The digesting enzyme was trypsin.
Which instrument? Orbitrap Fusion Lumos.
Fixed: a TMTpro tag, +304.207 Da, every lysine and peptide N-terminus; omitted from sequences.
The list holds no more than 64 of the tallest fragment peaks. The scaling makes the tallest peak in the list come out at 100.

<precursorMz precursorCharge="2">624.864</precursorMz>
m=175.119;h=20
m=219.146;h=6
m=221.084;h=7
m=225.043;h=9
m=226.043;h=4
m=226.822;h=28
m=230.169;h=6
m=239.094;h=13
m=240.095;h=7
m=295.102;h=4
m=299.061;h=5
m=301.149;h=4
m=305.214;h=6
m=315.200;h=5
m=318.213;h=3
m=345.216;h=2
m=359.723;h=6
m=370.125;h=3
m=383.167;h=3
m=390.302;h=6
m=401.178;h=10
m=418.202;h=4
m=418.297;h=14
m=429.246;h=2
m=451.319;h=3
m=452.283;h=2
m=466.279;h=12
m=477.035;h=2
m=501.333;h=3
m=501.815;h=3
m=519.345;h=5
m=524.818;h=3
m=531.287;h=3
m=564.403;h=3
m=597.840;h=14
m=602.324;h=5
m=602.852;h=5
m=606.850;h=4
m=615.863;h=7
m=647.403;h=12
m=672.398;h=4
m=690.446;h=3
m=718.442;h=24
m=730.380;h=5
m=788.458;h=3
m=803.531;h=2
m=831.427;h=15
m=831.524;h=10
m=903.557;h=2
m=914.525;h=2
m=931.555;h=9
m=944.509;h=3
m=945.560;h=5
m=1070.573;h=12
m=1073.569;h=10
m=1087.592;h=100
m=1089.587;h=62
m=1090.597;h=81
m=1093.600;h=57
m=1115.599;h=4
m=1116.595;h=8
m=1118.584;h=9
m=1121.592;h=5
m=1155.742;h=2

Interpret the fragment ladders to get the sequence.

Precursor (2+) at m/z 624.864: neutral mass 1247.713 Da.

Series: y; read from: C-terminus; start: water plus a proton (19.018):
y1 175.119: +156.101 = R
y3 418.202: +243.083 = possibly D + Q, or E + N, or G + W (order not shown)
y4 531.287: +113.085 = L/I
y5 602.324: +71.037 = A
y6 730.380: +128.056 = Q
y7 831.427: +101.047 = T
From: last y ion; to: whole peptide (MH+); difference: 417.29 = L/I with the terminal +304.21

b series (read from the N-terminus; start 1.007, a proton):
b1 418.297: +417.290 = L/I with the terminal +304.21
b2 519.345: +101.048 = T
b3 647.403: +128.058 = Q
b4 718.442: +71.039 = A
b5 831.524: +113.082 = L/I
b6 945.560: +114.036 = N
Delta mass, final b ion to full peptide (MH+ minus water): 285.15 = possibly E + R, or V + W (order not shown)

From b 945.560, y 175.119 and the neutral mass: 129.05 = E

We match the spectrum to LTQALNER, calculated mass 1247.716 Da. The steps do not tell L from I, so the letters chosen there are not shown by the ladders.

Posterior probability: 99%
Matched peaks:
y1: 175.12
y3: 418.20
y4: 531.29
y5: 602.32
y6: 730.38
y7: 831.43
b1: 418.30
b2: 519.35
b3: 647.40
b4: 718.44
b5: 831.52
b6: 945.56
y3-NH3: 401.18
b2-H2O: 501.33
a1: 390.30
a4: 690.45
a5: 803.53
parent-H2O++: 615.86
int(TQA): 301.15
cleaved tag: 305.21